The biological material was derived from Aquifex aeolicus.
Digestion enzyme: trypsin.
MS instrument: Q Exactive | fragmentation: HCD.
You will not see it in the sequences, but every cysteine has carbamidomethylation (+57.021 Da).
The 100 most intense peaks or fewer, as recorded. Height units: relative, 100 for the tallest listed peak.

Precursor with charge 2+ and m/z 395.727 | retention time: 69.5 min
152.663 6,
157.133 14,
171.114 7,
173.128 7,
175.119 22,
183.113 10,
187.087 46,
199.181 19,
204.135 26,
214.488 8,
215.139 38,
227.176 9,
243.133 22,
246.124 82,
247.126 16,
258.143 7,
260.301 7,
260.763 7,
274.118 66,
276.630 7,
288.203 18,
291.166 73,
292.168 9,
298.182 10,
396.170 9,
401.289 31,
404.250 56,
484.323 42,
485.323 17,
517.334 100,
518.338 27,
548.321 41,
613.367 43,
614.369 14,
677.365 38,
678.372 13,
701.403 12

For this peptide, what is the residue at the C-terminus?
It is lysine (K).

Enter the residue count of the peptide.
Residue count: 7.

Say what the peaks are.
204.135: y2 | 291.166: y3 | 404.250: y4 | 517.334: y5 | 274.118: b2 | 246.124: a2 | 199.181: internal IL-CO | 227.176: internal IL | 258.143: internal LSG | 247.126: a2 isotope | 292.168: y3 isotope | 518.338: y5 isotope

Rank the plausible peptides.
SWILSGK
Conf.: 0.98

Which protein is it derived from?
NADH oxidase (nox, O67007), residues 137 to 143.

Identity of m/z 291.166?
Peak at m/z 291.166, assigned y3: the last 3 residues (SGK), charge 1+.